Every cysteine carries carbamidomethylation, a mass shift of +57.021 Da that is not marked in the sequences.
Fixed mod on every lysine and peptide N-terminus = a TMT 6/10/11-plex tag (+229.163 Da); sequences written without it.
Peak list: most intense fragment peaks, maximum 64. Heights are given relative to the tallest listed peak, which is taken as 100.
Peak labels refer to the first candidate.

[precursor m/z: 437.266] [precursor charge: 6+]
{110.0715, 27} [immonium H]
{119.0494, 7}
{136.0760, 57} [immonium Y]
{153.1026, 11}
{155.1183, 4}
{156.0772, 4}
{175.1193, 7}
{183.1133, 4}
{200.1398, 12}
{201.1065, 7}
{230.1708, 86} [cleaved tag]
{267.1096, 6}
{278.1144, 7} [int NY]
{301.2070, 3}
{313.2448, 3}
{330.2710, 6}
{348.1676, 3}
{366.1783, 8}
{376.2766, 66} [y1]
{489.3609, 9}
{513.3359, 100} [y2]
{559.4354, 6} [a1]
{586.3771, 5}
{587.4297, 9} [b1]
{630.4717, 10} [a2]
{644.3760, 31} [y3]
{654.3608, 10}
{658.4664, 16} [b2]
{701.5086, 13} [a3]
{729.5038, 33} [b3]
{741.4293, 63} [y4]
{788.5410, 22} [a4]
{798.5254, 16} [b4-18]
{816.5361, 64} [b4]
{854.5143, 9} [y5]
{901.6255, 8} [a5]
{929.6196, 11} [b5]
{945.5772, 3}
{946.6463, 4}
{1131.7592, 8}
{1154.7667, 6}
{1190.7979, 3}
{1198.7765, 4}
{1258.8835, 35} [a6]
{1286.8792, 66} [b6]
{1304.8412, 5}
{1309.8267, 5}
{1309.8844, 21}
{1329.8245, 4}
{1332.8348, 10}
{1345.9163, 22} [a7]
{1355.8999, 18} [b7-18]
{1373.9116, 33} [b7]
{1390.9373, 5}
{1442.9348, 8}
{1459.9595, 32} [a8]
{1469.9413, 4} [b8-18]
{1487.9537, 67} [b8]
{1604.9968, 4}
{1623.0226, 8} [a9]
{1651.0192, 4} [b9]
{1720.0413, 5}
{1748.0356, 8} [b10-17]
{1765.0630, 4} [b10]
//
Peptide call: KAASLKSNYNLPMHK, near certain
Mods: only the fixed ones
Elemental formula: C107[13C]16H204N26[15N]4O29S
Share of listed intensity explained: 82%
Bonds covered: 14 of 14
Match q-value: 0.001
From protein: Large ribosomal subunit protein uL4 (RPL4, P36578)
Residues: 269-283
Protein's organism: Homo sapiens
Measured neutral mass: 2617.552 Da
Stretches of unproven order: none

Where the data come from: Organism of origin: Homo sapiens. Conditions of this sample: strain: iPSC line with NKX2-1 GFP and SFTPC tdTomato reporters; material: iPSC-derived alveolar epithelial type 2 cells; genotype: doxycycline-inducible KRAS G12D in AAVS1; extract: whole proteome; tmt mix: doxycycline vs vehicle. The digestion used trypsin. The measurements were made on Q Exactive HF-X. Charge deconvolution was applied to those fragments whose charge was readable.